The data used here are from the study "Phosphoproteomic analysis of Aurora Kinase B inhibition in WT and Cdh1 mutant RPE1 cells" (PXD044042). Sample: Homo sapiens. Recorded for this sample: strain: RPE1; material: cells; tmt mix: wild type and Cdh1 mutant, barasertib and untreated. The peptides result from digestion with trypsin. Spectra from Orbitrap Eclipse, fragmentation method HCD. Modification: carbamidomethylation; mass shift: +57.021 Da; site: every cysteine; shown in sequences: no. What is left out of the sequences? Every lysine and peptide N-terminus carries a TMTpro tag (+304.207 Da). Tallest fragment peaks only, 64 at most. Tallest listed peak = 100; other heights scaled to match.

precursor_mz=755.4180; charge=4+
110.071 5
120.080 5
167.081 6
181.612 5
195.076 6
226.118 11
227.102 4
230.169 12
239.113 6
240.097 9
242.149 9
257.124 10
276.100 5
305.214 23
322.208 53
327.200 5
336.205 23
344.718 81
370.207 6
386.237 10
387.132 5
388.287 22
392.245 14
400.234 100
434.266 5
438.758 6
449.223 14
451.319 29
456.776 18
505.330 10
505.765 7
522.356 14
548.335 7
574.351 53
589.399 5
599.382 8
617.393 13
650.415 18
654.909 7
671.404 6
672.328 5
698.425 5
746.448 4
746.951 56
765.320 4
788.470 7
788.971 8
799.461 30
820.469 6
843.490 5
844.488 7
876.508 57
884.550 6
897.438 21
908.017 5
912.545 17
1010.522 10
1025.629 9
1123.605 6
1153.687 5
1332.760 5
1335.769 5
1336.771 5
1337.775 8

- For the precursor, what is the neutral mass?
  In daltons, 3017.643, from (m/z − 1.00728) × 4.

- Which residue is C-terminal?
  The residue is lysine (K).

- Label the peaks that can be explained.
  451.319 → y1
522.356 → y2
650.415 → y4
876.508 → y6
438.758 → y6(2+)
654.909 → y7(2+)
698.425 → y8(2+)
746.951 → y9(2+)
820.469 → y10(2+)
392.245 → b1
505.330 → b2
672.328 → b3
897.438 → b5
1010.522 → b6
1123.605 → b7
788.470 → y10-64(2+)
574.351 → b3-98
671.404 → b4-98
799.461 → b5-98
912.545 → b6-98
1025.629 → b7-98
1153.687 → b8-98
226.118 → internal PQ
227.102 → internal PE
242.149 → internal QL
257.124 → internal QQ
276.100 → internal QM(ox)
370.207 → internal LQQ
599.382 → internal PSK-18
617.393 → internal PSK
843.490 → internal PSKPE
305.214 → tag ion
788.971 → y10-64(2+) isotope

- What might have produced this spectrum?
  #1 SLS(ph)PQLLQQM(ox)PSKPEGAAK 0.99

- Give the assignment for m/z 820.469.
  The ion at m/z 820.469 is y10(2+), corresponding to the last 10 residues (MPSKPEGAAK), charge 2+.